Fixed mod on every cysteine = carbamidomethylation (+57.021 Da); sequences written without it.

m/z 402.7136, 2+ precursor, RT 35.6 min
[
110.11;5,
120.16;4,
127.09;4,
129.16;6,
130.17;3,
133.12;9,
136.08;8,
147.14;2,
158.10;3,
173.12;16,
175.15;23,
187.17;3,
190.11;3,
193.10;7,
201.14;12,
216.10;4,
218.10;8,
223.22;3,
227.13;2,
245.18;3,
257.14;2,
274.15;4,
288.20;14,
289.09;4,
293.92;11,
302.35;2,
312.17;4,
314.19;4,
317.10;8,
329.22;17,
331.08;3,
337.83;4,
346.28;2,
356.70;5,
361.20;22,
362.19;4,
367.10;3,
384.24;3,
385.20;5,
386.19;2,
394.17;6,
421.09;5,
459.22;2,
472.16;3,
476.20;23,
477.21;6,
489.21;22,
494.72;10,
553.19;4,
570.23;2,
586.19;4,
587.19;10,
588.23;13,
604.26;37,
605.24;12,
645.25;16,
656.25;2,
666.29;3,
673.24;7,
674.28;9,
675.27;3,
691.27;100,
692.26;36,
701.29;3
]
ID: ISQDSVR (prob. 99%)
Chemical formula: C32H57N11O13
Calculated mass: 803.4137 Da
Precursor mass error: -1.3 ppm
Explained intensity: 59%
Backbone bonds with an ion: 6 of 6
Protein match: E3 ubiquitin-protein ligase RNF138 (Rnf138, Q9CQE0)
Precursor neutral mass: 803.413 Da
Residues whose order the peaks leave open: none
Annotated peaks: y1-NH3 (158.10) | a2 (173.12) | y1 (175.15) | b2 (201.14) | y2-NH3 (257.14) | y2 (274.15) | b3-NH3 (312.17) | b3 (329.22) | y3 (361.20) | y3 isotope (362.19) | y4-NH3 (459.22) | y4 (476.20) | y4 isotope (477.21) | y5-NH3 (587.19) | y5 (604.26) | y5 isotope (605.24) | y6-NH3 (674.28) | y6-NH3 isotope (675.27) | y6 (691.27) | y6 isotope (692.26)

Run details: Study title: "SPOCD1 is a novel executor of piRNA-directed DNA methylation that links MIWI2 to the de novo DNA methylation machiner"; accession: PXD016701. Organism: Mus musculus. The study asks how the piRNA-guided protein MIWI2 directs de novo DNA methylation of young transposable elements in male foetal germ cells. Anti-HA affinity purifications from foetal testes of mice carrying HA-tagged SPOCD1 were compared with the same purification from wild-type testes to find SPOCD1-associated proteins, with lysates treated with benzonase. Enzymatic digestion was performed using trypsin. Measured on Orbitrap Fusion Lumos (HCD). Fragment m/z values are accurate only to about 0.5.